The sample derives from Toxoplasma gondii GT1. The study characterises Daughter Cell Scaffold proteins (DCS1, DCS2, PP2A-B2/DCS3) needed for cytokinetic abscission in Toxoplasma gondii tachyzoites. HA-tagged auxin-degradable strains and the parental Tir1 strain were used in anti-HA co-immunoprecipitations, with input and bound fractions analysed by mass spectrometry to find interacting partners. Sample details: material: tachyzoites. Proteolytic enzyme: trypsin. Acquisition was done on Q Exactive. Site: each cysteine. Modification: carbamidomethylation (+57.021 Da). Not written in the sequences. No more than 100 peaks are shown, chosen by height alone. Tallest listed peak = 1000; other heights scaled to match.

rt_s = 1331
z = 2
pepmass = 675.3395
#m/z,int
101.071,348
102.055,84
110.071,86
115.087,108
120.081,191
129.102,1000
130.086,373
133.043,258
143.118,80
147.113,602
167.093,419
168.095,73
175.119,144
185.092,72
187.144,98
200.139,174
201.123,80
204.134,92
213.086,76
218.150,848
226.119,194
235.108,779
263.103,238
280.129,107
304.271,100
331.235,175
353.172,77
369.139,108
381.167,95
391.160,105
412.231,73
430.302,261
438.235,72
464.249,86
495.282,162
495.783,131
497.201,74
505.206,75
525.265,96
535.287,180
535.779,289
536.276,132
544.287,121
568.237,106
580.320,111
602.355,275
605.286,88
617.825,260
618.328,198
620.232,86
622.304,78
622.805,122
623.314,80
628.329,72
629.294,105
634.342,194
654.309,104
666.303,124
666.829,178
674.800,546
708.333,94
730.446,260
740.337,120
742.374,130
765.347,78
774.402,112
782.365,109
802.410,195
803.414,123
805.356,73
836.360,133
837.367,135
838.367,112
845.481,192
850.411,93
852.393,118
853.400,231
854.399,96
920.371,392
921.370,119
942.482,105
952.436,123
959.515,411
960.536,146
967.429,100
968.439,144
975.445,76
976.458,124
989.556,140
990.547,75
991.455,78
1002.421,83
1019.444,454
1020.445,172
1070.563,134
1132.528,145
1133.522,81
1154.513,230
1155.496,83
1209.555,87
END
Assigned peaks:
- 147.113: y1 +K
- 218.150: y2 +A
- 331.235: y3 +I
- 430.302: y4 +V
- 602.355: y6 +GD
- 730.446: y7 +K
- 845.481: y8 +D
- 959.515: y9 +N
- 544.287: y10++ +Q
- 617.825: y11++ +F
- 263.103: b2 +DF
- 391.160: b3 +Q
- 505.206: b4 +N
- 620.232: b5 +D
- 805.356: b7 +KG
- 920.371: b8 +D
- 1019.444: b9 +V
- 1132.528: b10 +I
- 129.102: y1-H2O
- 130.086: y1-NH3
- 200.139: y2-H2O
- 201.123: y2-NH3
- 942.482: y9-NH3
- 535.287: y10-H2O++
- 535.779: y10-NH3++
- 1002.421: b9-NH3
- 235.108: a2
- 991.455: a9
- 666.829: precursor-NH3++
- 101.071: imm(Q)
- 120.081: imm(F)
- 536.276: y10-NH3++ M+1
- 618.328: y11++ M+1
- 921.370: b8 M+1
- 1020.445: b9 M+1
- 1133.522: b10 M+1
Sequences that fit:
1) DFQNDKGDVIAK (confident)
Modified residues: none; Calculated mass: 1348.6623 Da; Precursor error: +1.6 ppm; Cleavages seen: 11 of 11; Source protein: Eukaryotic translation initiation factor 4C (TGGT1_262720, A0A125YPW3); Residues: 83-94; Taxon: Toxoplasma gondii; Precursor neutral mass: 1348.664 Da; Residues the ladder does not order: none